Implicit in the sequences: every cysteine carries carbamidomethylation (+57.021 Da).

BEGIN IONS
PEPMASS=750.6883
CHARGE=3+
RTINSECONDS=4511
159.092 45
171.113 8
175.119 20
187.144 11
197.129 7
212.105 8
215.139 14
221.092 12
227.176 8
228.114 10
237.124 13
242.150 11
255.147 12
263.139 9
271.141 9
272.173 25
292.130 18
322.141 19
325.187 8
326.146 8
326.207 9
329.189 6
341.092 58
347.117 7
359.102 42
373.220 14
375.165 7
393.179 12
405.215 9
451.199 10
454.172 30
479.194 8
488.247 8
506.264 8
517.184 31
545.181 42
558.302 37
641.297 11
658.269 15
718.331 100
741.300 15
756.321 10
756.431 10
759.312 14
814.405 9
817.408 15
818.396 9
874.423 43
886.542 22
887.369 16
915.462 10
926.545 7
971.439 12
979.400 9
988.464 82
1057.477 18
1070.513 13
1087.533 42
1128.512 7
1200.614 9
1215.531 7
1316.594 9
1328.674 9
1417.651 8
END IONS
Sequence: [Gln->pyro-Glu]-QSCWLTYGAIVNGVCGQTPR
ID confidence: 0.99
PTMs: cyclisation to pyroglutamate on the N-terminus
Chemical formula: C97H148N28O30S2
Error: +3.2 ppm
Share of listed intensity explained: 73%
Bonds covered: 16 of 19
Residues the ladder does not order: Q1-C3, G16-Q17
Peak labels:
- y(1)+ +R, 175.119
- y(2)+ +P, 272.173
- y(3)+ +T, 373.220
- y(5)+ +GQ, 558.302
- y(6)+ +C, 718.331
- y(7)+ +V, 817.408
- y(8)+ +G, 874.423
- y(9)+ +N, 988.464
- y(10)+ +V, 1087.533
- y(11)+ +I, 1200.614
- y(13)+ +GA, 1328.674
- b(3)+ +[Gln->pyro-Glu]-QSC, 359.102
- b(4)+ +W, 545.181
- b(5)+ +L, 658.269
- b(6)+ +T, 759.312
- b(8)+ +YG, 979.400
- y(2)-NH3+, 255.147
- y(5)-NH3++, 271.141
- y(9)-NH3+, 971.439
- y(10)-NH3+, 1070.513
- b(3)-H2O+, 341.092
- b(6)-H2O+, 741.300
- a(4)+, 517.184
- int(LT-CO), 187.144
- int(LT-H2O), 197.129
- int(LT), 215.139
- int(YG), 221.092
- int(GAI), 242.150
- int(YGA), 292.130
- int(TYG), 322.141
- int(CW), 347.117
- int(TYGA), 393.179
- int(YGAI), 405.215
- immonium W, 159.092
Another precursor seems to contribute: QFGYLILTTSAGIMDHEEAR, 3+, precursor 751.38. Ions: y(5)+ 641.297, y(7)+ 887.369, y(9)+ 1057.477, y(10)+ 1128.512, y(12)+ 1316.594

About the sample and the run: The peptides come from proteins digested with trypsin. Fragmentation method: HCD.